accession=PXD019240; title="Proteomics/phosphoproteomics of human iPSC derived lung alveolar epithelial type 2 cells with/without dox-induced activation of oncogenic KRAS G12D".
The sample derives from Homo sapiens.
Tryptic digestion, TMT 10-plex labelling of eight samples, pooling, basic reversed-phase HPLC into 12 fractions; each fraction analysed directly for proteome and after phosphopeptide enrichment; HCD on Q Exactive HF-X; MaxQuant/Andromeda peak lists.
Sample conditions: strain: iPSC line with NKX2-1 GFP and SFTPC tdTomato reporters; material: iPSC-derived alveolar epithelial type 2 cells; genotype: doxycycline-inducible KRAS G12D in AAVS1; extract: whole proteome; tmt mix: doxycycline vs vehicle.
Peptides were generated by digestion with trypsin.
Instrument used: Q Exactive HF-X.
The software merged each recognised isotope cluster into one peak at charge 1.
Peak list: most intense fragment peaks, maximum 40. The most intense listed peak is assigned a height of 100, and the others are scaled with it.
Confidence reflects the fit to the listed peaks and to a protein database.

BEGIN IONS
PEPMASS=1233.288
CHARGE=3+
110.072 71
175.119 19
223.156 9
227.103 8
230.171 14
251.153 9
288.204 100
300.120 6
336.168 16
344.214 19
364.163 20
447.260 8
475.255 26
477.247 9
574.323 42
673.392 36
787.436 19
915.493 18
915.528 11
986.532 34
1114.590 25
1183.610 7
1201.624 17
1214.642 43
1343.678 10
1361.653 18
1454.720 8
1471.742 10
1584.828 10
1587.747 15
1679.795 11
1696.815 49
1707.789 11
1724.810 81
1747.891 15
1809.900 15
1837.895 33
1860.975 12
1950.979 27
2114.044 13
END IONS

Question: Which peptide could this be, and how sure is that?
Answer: (tmt)-NMVVNQAQSC(cam)PEHIIYIQEPSDVVNSLDLR (99%)

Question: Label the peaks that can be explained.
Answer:
mz,ion
110.07,H immonium
175.12,y1
223.16,int HI-CO
227.10,int PE
230.17,whole tag
251.15,int HI
288.20,y2
300.12,int PSD
344.21,b1
364.16,int PEH
447.26,a2
475.26,b2
477.25,int PEHI
574.32,b3
673.39,b4
787.44,b5
915.49,b6
915.53,y8
986.53,b7
1114.59,b8
1183.61,b9-H2O
1201.62,b9
1214.64,y11
1343.68,y12
1361.65,b10
1454.72,y13-NH3
1471.74,y13
1584.83,y14
1587.75,b12
1696.82,a13
1707.79,b13-NH3
1724.81,b13
1747.89,y15
1809.90,a14
1837.90,b14
1860.98,y16
1950.98,b15
2114.04,b16

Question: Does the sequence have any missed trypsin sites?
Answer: Zero.

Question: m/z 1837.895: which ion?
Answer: The ion at m/z 1837.895 is b14, corresponding to the first 14 residues (NMVVNQAQSCPEHI), charge 1+.